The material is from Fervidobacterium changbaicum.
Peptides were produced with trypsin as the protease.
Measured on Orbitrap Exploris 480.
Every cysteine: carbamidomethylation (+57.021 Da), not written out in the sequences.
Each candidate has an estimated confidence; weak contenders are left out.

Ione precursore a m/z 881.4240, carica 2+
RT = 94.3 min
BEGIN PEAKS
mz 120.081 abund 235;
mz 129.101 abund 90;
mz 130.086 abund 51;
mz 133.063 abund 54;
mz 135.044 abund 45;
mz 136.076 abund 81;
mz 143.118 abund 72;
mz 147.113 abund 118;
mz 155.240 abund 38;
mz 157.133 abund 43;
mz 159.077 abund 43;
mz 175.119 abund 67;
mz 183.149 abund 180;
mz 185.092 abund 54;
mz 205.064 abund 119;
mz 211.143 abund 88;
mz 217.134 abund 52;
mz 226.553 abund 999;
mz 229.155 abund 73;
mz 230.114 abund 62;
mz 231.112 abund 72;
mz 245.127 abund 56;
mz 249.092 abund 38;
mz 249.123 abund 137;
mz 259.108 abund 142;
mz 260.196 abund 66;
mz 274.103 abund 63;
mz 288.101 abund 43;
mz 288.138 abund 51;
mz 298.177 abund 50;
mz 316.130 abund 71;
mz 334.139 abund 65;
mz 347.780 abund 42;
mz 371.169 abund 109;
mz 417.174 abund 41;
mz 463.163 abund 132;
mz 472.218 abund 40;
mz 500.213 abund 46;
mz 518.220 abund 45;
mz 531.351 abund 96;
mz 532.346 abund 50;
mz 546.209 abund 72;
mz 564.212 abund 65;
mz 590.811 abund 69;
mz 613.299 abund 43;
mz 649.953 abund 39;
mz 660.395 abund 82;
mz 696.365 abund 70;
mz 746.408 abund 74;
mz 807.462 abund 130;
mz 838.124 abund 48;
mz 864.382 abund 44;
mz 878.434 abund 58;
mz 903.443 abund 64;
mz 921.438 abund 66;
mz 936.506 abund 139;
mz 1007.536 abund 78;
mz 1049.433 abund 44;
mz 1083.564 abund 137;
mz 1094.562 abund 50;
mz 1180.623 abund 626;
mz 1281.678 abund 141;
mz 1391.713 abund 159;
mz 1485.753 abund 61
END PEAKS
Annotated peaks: 120.081 = imm. F | 129.101 = y1-H2O | 130.086 = y1-NH3 | 147.113 = y1 | 159.077 = int(GT) | 205.064 = int(GM(+15.99)) | 217.134 = int(PF-CO) | 245.127 = int(PF) | 249.092 = int(M(+15.99)T) | 249.123 = a2 | 259.108 = b2-H2O | 260.196 = y2 | 316.130 = b3-H2O | 334.139 = b3 | 417.174 = b4-CH4SO | 463.163 = b4-H2O | 531.351 = y5 | 564.212 = b5-H2O | 590.811 = y10++ | 660.395 = y6 | 807.462 = y7 | 936.506 = y8 | 1083.564 = y9 | 1180.623 = y10 | 1281.678 = y11 | 1485.753 = y13
Best candidate: EFGM(+15.99)TPFEFEGTLLK
ID confidence: confident
Alternative assignments: none found
Monoisotopic mass: 1760.8331 Da | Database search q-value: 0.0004 | From protein: Oxidoreductase (CBS1_07700, A0ABX5QU12) | Protein positions: 472-486 | Measured neutral mass: 1760.833 Da | Order taken from the database: E1-F2, G11-L13